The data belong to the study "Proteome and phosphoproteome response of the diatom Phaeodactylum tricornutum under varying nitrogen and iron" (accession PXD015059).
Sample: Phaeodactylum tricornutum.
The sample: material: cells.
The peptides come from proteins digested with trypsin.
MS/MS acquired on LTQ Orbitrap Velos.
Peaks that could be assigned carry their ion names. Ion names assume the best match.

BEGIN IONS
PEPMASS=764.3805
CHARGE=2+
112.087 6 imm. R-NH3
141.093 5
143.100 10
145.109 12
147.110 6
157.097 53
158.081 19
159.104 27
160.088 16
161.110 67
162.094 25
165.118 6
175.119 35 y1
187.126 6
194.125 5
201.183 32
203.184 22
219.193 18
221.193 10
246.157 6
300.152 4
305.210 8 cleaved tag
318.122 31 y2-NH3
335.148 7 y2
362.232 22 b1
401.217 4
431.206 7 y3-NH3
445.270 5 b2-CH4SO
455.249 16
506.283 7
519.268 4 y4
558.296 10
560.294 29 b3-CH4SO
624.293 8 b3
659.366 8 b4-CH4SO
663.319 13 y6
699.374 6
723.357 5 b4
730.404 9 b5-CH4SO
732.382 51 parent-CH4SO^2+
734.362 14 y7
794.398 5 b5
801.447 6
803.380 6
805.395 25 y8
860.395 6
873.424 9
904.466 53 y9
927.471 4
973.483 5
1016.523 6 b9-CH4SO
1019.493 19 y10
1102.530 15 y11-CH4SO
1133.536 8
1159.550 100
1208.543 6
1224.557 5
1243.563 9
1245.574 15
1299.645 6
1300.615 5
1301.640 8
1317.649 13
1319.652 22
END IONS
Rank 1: (itraq8)-GM(ox)DVAAGSAIC(cam)R
Probability: 99%
Lower-ranked matches: nothing close
PTMs: an iTRAQ 8-plex tag on the N-terminus, oxidation on M2 and carbamidomethylation on C11
Chemical formula: C54[13C]7H106N19[15N]O21S2
Cleavages seen: 9 of 11
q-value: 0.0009
Protein match: Acyl-coenzyme A dehydrogenase (PHATRDRAFT_11014, B7FTR6)
Protein positions: 409-420
Taxon: Phaeodactylum tricornutum
Precursor neutral mass: 1526.746 Da